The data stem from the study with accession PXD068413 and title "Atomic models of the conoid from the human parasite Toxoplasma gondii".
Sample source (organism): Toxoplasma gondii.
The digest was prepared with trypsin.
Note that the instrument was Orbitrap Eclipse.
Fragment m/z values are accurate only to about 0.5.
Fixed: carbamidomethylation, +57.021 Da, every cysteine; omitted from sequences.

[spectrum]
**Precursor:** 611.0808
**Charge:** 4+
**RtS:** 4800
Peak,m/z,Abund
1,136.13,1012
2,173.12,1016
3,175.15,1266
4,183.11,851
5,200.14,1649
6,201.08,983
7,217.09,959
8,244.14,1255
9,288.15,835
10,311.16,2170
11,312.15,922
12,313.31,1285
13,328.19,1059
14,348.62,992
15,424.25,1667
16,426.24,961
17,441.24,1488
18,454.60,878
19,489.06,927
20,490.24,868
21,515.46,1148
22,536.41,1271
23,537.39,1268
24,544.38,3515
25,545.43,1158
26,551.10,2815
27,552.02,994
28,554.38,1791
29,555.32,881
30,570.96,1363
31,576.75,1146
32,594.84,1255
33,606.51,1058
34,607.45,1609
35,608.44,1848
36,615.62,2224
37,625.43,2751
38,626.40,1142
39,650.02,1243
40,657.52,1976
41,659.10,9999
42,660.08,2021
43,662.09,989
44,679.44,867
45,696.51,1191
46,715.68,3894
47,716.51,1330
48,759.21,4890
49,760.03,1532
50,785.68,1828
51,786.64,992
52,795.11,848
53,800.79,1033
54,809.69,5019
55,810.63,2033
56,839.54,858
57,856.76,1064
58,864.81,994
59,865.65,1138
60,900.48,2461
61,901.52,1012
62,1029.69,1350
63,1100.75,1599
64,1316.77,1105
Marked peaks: y1 +R (175.15), y5 (544.38), y6 +L (657.52), y7 +Q (785.68), y8 +D (900.48), y9 +E (1029.69), y9^2 (515.46), y10 +A (1100.75), y10^2 (551.10), y11^2 +E (615.62), y12 +S (1316.77), y12^2 (659.10), y13^2 +L (715.68), y14^2 +S (759.21), y15^2 +T (809.69), b2 +QA (200.14), b3 +Q (328.19), b4 +L (441.24), b5 +L (554.38), b6 +A (625.43), b7 +A (696.51), y12-H2O^2 (650.02), b2-NH3 (183.11), b3-NH3 (311.16), b4-NH3 (424.25), b5-H2O (536.41), b6-NH3 (608.44), b7-NH3 (679.44), y5 M+1 (545.43), b5 M+1 (555.32), b6 M+1 (626.40), y7 M+1 (786.64), y8 M+1 (901.52)
Leading candidate: QAQLLAAQTSLSEAEDQLGALKR
Confidence: 99%
Modifications: none; Chemical formula: C103H177N31O37; Monoisotopic mass: 2440.2922 Da; Mass error: +0.8 ppm; Matched intensity: 66%; Cleavages seen: 18 of 22; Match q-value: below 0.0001; Source protein: Uncharacterized protein (TGME49_263200, S8GMF3); Precursor neutral mass: 2440.294 Da